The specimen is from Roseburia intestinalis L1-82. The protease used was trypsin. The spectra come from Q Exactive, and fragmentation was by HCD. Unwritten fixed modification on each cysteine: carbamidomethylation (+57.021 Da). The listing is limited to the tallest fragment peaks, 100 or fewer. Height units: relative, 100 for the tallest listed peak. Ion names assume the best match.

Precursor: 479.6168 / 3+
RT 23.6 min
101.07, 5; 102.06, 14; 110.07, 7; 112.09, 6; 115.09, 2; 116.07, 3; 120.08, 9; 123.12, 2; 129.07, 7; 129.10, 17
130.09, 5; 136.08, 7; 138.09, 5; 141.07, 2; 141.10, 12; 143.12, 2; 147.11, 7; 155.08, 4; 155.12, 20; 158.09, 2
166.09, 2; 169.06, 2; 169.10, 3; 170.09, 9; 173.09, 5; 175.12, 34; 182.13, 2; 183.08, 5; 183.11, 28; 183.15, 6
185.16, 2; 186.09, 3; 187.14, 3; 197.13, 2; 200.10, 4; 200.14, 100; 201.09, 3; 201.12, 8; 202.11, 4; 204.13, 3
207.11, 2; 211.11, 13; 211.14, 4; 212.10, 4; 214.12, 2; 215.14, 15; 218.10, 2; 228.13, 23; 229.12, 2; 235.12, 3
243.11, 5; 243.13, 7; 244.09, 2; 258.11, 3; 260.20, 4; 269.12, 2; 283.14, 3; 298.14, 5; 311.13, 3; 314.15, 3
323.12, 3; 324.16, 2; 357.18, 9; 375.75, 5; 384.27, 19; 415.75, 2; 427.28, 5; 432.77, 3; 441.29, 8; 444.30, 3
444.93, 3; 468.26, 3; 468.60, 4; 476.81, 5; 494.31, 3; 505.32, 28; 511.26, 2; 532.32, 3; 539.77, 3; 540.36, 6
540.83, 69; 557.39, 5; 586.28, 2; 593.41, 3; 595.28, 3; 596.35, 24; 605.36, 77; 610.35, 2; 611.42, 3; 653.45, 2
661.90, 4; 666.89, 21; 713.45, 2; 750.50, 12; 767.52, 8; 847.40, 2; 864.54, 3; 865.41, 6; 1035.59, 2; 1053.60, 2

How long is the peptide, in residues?
Length: 13 residues.

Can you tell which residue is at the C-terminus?
Arginine, written R.

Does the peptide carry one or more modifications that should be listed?
The answer is no.

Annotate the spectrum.
y1+ +R: 175.12
y3+ +LR: 444.30
y4+ +I: 557.39
y6+ +PI: 767.52
y6++: 384.27
y7++ +N: 441.29
y8++ +A: 476.81
y9++ +G: 505.32
y10++ +A: 540.83
y11++ +E: 605.36
y12++ +L: 661.90
b2+ +NL: 228.13
b3+ +E: 357.18
y1-NH3+: 158.09
y3-NH3+: 427.28
y4-NH3+: 540.36
y5-NH3+: 653.45
y6-NH3+: 750.50
y6-NH3++: 375.75
y7-NH3+: 864.54
y7-NH3++: 432.77
y10-NH3++: 532.32
y11-H2O++: 596.35
b2-NH3+: 211.11
a2+: 200.14
int AG-CO: 101.07
int AG: 129.07
int EA-CO: 173.09
int EA-H2O: 183.08
int PI-CO: 183.15
int AN: 186.09
int AGA: 200.10
int EA: 201.09
int PI: 211.14
int NP: 212.10
int LE-CO: 215.14
int GAN: 243.11
int LE: 243.13
int EAG: 258.11
int ANP: 283.14
int AGAN: 314.15
int PIILR: 593.41
immonium E: 102.06
immonium R-NH3: 112.09

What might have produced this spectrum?
NLEAGANPIILRR
Confidence: secure, 99%